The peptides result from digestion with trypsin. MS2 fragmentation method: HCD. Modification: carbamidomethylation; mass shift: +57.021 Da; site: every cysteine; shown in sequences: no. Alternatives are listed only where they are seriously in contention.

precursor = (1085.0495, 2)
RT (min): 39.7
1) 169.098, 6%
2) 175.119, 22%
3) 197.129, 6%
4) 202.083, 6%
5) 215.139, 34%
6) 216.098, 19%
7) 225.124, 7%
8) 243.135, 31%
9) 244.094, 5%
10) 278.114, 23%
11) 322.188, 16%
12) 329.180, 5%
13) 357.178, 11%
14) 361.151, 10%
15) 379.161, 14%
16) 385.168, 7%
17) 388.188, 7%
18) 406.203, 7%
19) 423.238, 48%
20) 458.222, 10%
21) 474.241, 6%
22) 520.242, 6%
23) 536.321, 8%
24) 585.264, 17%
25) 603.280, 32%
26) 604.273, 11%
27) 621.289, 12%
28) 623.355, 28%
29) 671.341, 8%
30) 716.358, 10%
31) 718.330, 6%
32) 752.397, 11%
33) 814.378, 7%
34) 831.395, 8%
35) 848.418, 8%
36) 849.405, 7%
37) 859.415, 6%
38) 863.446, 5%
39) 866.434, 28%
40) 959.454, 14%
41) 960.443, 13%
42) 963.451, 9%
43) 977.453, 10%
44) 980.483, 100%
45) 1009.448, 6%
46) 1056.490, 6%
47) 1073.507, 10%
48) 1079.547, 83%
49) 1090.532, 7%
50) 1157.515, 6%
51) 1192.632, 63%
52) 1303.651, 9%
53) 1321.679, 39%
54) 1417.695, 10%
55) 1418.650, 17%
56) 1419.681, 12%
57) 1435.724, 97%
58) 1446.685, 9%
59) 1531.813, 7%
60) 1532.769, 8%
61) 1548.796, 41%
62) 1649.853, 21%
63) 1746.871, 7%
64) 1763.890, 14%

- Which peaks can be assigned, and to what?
  y1 +R 175.119
y2 +F 322.188
y3 +T 423.238
y4 +I 536.321
y5 +S 623.355
y6 +E 752.397
y7 +N 866.434
y8 +N 980.483
y9 +V 1079.547
y10 +L 1192.632
y11 +E 1321.679
y12 +N 1435.724
y13 +L 1548.796
y14 +T 1649.853
y15 +N 1763.890
b2 +EL 243.135
b3 +Y 406.203
b4 +N 520.242
b5 +T 621.289
b7 +LN 848.418
b8 +E 977.453
b9 +L 1090.532
b11 +VN 1303.651
b12 +N 1417.695
b15 +ESI 1746.871
y7-17 849.405
y8-17 963.451
b2-18 225.124
b3-18 388.188
b5-18 603.280
b6-18 716.358
b7-17 831.395
b8-18 959.454
b8-17 960.443
b9-17 1073.507
a2 215.139
internal-NT 216.098
internal-NE 244.094
internal-YN 278.114
internal-NTL 329.180
internal-LNE 357.178
internal-YNT-18 361.151
internal-YNT 379.161
internal-TLNE 458.222

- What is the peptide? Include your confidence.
  ELYNTLNELVNNESITFR
Match confidence: very strong

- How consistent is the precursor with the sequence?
  The calculated value is m/z 1085.0448, and the resulting error is +4.4 ppm.

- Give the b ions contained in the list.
  b2, b3, b4, b5, b7, b8, b9, b11, b12 and b15.